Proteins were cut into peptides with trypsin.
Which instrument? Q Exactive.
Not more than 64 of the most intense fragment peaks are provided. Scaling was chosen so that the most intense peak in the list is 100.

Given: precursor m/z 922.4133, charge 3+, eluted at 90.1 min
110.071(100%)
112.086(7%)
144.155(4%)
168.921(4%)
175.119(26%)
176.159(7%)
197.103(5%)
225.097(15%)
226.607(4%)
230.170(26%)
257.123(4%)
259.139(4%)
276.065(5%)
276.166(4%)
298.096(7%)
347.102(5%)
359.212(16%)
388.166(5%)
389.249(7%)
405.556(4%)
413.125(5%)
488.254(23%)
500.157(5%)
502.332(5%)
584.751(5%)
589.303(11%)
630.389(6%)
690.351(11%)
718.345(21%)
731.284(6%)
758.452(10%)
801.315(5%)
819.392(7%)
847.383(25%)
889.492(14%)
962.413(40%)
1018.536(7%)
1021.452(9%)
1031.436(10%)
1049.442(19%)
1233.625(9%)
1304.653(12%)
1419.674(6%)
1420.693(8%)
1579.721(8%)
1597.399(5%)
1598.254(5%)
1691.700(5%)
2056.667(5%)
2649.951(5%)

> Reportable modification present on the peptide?
Reportable modification: yes; a TMT 6/10/11-plex tag on the N-terminus, deamidation on N6 and carbamidomethylation on C9.

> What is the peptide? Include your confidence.
[+229.1629]-EETEEN[+0.9840]SHC[+57.0215]DANTEMQQILTR
How sure: 99%
Runners-up: none

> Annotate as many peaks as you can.
immonium H: 110.071
immonium R-NH3: 112.086
y1: 175.119
SH-CO internal: 197.103
SH internal: 225.097
cleaved tag: 230.170
QQ internal: 257.123
y2-NH3: 259.139
C[+57.0215]D internal: 276.065
y2: 276.166
HC[+57.0215] internal: 298.096
C[+57.0215]DA internal: 347.102
b1: 359.212
MQQ internal: 388.166
y3: 389.249
HC[+57.0215]D internal: 413.125
b2: 488.254
N[+0.9840]SHC[+57.0215] internal: 500.157
y4: 502.332
b8-H2O^2+: 584.751
b3: 589.303
y5: 630.389
a4: 690.351
b4: 718.345
b10^2+: 731.284
y6: 758.452
a5: 819.392
b5: 847.383
y7: 889.492
b6: 962.413
y8: 1018.536
a7: 1021.452
b7-H2O: 1031.436
b7: 1049.442
y10: 1233.625
y11: 1304.653
y12: 1419.674
y13: 1579.721

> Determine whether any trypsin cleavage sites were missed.
Zero missed sites.

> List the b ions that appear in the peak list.
b1, b2, b3, b4, b5, b6, b7 and b10.

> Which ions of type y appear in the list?
y1, y2, y3, y4, y5, y6, y7, y8, y10, y11, y12 and y13.